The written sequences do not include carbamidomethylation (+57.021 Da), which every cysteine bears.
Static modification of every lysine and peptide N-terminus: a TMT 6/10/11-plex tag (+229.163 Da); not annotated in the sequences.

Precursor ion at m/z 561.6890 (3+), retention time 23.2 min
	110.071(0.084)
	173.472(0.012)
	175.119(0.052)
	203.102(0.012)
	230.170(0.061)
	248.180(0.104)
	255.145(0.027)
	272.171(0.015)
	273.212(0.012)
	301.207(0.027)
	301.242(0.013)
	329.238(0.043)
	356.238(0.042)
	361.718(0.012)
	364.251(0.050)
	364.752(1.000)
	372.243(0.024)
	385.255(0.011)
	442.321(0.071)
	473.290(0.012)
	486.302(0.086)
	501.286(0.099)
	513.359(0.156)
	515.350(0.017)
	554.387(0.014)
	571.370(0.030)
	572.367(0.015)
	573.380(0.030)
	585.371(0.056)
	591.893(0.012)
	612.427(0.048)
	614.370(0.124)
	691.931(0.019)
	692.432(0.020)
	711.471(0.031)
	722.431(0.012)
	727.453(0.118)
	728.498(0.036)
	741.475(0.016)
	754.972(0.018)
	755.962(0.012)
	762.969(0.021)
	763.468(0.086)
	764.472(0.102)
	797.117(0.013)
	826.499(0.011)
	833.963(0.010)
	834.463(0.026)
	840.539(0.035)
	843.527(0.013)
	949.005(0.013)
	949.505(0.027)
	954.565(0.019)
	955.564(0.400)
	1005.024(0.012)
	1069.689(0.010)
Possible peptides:
1. AAEILLDPVKR 99%
Modified residues: only the fixed ones
Molecular formula: C71[13C]8H137N17[15N]2O20
Cleavages seen: 8 of 10
Source protein: Putative ribosome associated protein (CTHT_0006310, G0RYD6)
Observed mass: 1682.045 Da
Fragment annotation: 175.119: y1 | 728.498: y4 | 364.752: y4 2+ | 843.527: y5 | 1069.689: y7 | 591.893: y8 2+ | 691.931: y10 2+ | 301.207: b1 | 372.243: b2 | 501.286: b3 | 614.370: b4 | 727.453: b5 | 840.539: b6 | 955.564: b7 | 754.972: b10 2+ | 515.350: y2-NH3 | 711.471: y4-NH3 | 356.238: y4-NH3 2+ | 826.499: y5-NH3 | 273.212: a1 | 473.290: a3 | 554.387: PVK internal | 230.170: whole tag | 692.432: y10 2+ M+1

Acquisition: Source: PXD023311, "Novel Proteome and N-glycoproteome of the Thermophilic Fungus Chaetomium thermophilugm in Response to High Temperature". In terms of species, the sample is from Thermochaetoides thermophila. Protease for the digest: trypsin. Instrument: Q Exactive Plus, HCD.